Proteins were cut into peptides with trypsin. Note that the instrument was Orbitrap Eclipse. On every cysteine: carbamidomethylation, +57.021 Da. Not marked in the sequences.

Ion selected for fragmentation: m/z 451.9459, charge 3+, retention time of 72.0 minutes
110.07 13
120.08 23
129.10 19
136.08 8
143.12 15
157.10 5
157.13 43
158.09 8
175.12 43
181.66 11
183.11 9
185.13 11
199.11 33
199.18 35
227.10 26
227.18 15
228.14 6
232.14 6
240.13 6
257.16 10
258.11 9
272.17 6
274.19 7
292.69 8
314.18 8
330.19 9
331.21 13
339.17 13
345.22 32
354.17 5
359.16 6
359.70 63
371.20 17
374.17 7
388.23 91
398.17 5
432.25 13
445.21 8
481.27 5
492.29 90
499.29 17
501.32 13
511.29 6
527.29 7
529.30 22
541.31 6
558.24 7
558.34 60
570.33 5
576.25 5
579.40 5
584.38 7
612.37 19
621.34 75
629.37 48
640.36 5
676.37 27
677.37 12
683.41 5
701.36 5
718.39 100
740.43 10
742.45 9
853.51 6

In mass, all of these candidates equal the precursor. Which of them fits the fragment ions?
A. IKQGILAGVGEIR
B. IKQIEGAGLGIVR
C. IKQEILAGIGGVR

Final answer: C, IKQEILAGIGGVR.

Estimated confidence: confident, 99%
Annotated peaks:
y1-NH3+: 158.09
y1+: 175.12
internal GIG: 228.14
y2-NH3+: 257.16
y2+: 274.19
y3-NH3+: 314.18
y3+: 331.21
y4-NH3+: 371.20
y4+: 388.23
b4-H2O+: 481.27
b4+: 499.29
y5+: 501.32
y6-NH3+: 541.31
y6+: 558.34
a5+: 584.38
b5+: 612.37
y7+: 629.37
y8+: 742.45
b8+: 853.51